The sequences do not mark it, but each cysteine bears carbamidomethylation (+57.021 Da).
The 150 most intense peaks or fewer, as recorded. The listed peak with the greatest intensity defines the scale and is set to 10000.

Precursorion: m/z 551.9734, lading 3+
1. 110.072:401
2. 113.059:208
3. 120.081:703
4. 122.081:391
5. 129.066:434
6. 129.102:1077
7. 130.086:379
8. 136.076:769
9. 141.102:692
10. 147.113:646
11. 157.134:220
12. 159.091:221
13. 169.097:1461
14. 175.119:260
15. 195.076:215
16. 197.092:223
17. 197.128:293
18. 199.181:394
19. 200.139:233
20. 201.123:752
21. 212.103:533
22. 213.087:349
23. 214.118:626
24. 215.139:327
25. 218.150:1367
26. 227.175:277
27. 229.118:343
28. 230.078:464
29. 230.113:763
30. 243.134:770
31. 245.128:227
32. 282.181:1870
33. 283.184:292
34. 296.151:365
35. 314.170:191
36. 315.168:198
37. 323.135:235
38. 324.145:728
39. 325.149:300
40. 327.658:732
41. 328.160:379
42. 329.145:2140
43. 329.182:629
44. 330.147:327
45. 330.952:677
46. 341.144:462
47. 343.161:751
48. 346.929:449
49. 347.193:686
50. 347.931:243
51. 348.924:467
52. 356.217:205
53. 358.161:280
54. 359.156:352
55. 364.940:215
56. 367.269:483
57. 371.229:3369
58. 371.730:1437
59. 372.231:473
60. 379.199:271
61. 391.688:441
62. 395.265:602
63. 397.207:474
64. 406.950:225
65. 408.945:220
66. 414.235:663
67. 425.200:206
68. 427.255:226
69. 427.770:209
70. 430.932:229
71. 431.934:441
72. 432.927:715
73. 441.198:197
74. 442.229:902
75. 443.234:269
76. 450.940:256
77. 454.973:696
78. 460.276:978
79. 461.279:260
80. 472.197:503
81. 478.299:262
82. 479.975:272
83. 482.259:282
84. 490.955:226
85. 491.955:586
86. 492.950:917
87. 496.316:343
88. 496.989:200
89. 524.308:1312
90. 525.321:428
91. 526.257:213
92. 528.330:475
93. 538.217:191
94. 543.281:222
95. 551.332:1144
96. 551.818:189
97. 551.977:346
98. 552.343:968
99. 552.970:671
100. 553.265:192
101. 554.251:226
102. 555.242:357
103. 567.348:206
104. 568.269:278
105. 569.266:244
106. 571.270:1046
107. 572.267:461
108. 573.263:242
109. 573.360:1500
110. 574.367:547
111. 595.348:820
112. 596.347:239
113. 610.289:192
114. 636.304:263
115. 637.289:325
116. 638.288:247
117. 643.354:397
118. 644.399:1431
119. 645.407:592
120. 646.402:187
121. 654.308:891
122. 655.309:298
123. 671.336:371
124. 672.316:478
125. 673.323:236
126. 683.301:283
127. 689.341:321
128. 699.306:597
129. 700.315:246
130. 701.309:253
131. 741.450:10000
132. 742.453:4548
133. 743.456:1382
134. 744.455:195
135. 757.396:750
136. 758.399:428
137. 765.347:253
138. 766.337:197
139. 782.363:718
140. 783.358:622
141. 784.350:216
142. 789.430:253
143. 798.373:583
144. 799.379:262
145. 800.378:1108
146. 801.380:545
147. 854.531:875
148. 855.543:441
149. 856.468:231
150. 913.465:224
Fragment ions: 129.102 y1-H2O, 130.086 y1-NH3, 141.102 internal-PA-CO, 147.113 y1, 169.097 internal-PA, 197.092 b2-NH3, 199.181 internal-LL-CO, 200.139 y2-H2O, 201.123 y2-NH3, 212.103 internal-TQ-H2O, 214.118 b2, 215.139 internal-IE-CO, 218.150 y2, 227.175 internal-LL, 229.118 internal-DI, 230.078 internal-ND, 230.113 internal-TQ, 243.134 internal-IE, 282.181 internal-LPA, 283.184 internal-LPA M+1, 314.170 internal-LEA, 329.145 b3, 329.182 y3-H2O, 330.147 b3 M+1, 341.144 internal-ETQ-H2O, 343.161 internal-NDI, 347.193 y3, 356.217 internal-LLE, 358.161 internal-DIE, 359.156 internal-ETQ, 371.229 y7^2, 371.730 y7^2 M+1, 372.231 y7^2 M+2, 395.265 internal-LPAL, 414.235 a4, 425.200 b4-NH3, 427.255 internal-ALLE, 427.770 y8^2, 442.229 b4, 443.234 b4 M+1, 460.276 y4, 461.279 y4 M+1, 524.308 internal-PALLE, 543.281 a5, 551.977 parent^3, 571.270 b5, 573.360 y5, 574.367 y5 M+1, 595.348 internal-PALLEA, 596.347 internal-PALLEA M+1, 644.399 y6, 645.407 y6 M+1, 654.308 b6-H2O, 655.309 b6-H2O M+1, 672.316 b6, 673.323 b6 M+1, 741.450 y7, 742.453 y7 M+1, 743.456 y7 M+2, 744.455 y7 M+3, 782.363 b7-H2O, 800.378 b7, 801.380 b7 M+1, 854.531 y8, 913.465 b8
Candidate: VNDIETQLPALLEAK
Confidence: near certain
Mods: none
Matched intensity: 64%
Protein match: Disrupted in schizophrenia 1 protein (DISC1, Q9NRI5)
Residues: 578-592
Species: Homo sapiens

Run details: The sample was sourced from Homo sapiens. The enzyme used for digestion was trypsin. Fragment ions were generated by HCD.